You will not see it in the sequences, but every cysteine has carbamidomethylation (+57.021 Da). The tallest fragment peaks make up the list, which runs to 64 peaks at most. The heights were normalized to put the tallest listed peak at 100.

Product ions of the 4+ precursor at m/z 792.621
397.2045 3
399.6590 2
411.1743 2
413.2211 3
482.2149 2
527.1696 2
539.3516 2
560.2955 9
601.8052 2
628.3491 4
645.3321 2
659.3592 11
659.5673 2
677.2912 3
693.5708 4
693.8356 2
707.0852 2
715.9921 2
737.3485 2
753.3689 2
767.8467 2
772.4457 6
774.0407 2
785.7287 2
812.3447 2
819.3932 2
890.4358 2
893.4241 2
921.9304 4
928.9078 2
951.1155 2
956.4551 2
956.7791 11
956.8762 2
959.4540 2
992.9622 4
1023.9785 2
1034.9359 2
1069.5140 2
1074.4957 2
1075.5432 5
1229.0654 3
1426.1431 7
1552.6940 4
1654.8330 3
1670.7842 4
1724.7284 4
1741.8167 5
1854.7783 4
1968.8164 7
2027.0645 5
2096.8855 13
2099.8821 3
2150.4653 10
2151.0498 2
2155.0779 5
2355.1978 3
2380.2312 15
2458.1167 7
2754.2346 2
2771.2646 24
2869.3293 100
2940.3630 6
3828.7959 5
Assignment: DLAPPSEPSESFQEHTVDGEN[Deamidated]QIVFTHR (low, 40%) or DLAPPSEPSESFQEHTVDGENQ[Deamidated]IVFTHR (very low, 20%) or DLAPPSEPSESFQ[Deamidated]EHTVDGENQIVFTHR (very low, 20%) or DLAPPSEPSESFQEHTVDGENQIVFTHR selected as M+1 (very low, 5%)
Source protein: Tenascin (TNC, P24821); Protein positions: 76-103; Protein's organism: Homo sapiens; Observed mass: 3166.455 Da
Peak identities (top candidate):
y3	413.2211
y4	560.2955
y5	659.3592
y6	772.4457
y21	2458.1167
y24	2771.2646
y25(3+)	956.7791
b4	397.2045
y24-NH3	2754.2346
y25-NH3(2+)	1426.1431

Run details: This sample is of Homo sapiens origin. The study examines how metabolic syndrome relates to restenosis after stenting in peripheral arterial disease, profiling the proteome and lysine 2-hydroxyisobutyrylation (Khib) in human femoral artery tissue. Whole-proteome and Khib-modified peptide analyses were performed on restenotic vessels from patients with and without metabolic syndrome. Proteins were subjected to digestion with trypsin. Which instrument? timsTOF Pro. Where isotope peaks gave a fragment's charge, it was converted to its singly charged m/z.